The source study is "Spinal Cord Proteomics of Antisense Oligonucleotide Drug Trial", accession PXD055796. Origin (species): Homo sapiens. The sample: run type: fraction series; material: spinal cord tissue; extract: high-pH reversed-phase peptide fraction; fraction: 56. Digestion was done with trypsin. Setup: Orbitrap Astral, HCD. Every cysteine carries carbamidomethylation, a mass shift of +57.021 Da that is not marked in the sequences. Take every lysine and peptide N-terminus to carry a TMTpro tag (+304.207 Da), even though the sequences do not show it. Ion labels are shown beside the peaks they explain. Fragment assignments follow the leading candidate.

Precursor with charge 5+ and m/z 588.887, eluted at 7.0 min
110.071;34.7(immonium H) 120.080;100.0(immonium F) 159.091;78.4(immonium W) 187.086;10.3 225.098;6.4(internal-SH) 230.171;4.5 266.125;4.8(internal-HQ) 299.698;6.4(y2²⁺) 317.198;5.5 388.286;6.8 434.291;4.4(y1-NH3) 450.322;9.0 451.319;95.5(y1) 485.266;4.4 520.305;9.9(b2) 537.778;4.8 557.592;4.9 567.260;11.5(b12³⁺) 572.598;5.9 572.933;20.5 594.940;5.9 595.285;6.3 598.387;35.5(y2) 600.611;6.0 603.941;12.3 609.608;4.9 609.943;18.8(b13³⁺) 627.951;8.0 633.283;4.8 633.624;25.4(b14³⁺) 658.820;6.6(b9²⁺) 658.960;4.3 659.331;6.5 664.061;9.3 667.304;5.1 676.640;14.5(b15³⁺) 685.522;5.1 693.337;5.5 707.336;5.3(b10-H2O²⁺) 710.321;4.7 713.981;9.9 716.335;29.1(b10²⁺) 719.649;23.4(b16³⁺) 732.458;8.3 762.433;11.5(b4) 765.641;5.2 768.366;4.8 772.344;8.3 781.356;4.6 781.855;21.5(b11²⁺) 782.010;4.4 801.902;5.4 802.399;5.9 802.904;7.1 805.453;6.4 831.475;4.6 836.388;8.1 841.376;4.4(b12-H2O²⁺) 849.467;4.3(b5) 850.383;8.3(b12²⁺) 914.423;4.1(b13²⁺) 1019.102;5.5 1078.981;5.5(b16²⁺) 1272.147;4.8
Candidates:
  SQLESHSDQN(deam)MHQAEEWFK (80%)
Neutral mass: 2939.399 Da